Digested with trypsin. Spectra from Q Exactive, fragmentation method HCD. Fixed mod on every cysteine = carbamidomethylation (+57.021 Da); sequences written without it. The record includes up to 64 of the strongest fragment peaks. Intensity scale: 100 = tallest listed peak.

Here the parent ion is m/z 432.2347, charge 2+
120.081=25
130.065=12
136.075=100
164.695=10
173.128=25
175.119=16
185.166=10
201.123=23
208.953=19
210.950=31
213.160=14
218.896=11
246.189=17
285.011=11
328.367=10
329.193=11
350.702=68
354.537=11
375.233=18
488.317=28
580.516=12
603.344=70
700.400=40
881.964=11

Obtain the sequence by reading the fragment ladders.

The precursor at m/z 432.2347 with charge 2+ has a neutral mass of 862.455 Da.

y-ion series, C-terminus onward, starting at 19.018 (water plus a proton):
y1 175.119: +156.101 = R
y3 375.233: +200.114 = a gap that could be L/I + S, or T + V
y4 488.317: +113.084 = L/I
y5 603.344: +115.027 = D
y6 700.400: +97.056 = P
Subtracting the last y ion from MH+: 163.06 = Y

Partial sequence: YPDL<200.114>R. I and L are not distinguished.

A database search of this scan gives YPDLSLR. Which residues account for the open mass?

200.114: SL, 200.116 by calculation
Calculated mass 862.455 Da; observed 862.455 Da.

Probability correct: 99%
Ion assignments: {"136.075": "imm. Y", "173.128": "int LS-CO", "175.119": "y1", "201.123": "int LS", "350.702": "y6^2", "375.233": "y3", "488.317": "y4", "603.344": "y5", "700.400": "y6"}